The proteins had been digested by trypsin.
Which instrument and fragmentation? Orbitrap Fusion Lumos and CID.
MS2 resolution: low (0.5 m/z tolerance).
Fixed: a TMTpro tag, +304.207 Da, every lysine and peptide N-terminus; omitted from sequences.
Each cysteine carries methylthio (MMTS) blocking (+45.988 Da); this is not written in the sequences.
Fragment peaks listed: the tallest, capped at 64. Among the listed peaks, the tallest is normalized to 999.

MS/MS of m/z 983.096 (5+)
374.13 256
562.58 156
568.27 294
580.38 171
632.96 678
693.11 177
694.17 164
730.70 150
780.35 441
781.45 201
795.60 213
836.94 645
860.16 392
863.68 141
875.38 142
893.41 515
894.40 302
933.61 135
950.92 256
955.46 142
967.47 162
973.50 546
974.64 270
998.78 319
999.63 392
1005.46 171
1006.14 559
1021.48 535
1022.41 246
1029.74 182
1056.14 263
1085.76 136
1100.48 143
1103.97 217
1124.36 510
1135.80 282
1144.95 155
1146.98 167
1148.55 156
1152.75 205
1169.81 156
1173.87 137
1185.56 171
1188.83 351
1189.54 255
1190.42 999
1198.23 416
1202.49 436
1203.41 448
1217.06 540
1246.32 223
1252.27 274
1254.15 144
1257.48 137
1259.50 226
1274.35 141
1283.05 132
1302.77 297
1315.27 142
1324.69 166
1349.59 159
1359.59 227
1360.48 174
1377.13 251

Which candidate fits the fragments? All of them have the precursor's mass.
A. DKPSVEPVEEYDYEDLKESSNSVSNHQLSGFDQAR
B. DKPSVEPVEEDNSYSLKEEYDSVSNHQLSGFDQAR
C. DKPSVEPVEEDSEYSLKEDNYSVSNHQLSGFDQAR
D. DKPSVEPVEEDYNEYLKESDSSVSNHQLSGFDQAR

DKPSVEPVEEYDYEDLKESSNSVSNHQLSGFDQAR, labeled A. Matched b and y ions per candidate: 24 for A, 19 for B, 15 for C and 20 for D.

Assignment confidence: very strong, 99%
Fragment annotation: y3 at 374.13; b5^2+ at 568.27; b6^2+ at 632.96; y7 at 780.35; y7 M+1 at 781.45; b9^2+ at 795.60; y20^3+ at 836.94; b10^2+ at 860.16; y8-18 or y21^3+ at 875.38; y8 at 893.41; y8 M+1 at 894.40; y9 at 1021.48; y9 M+1 at 1022.41; b19^3+ at 1056.14; b5 at 1135.80; y19^2+ at 1198.23; b15^2+ at 1202.49; b25^3+ at 1252.27; y12 at 1359.59; y12 M+1 at 1360.48; y22^2+ at 1377.13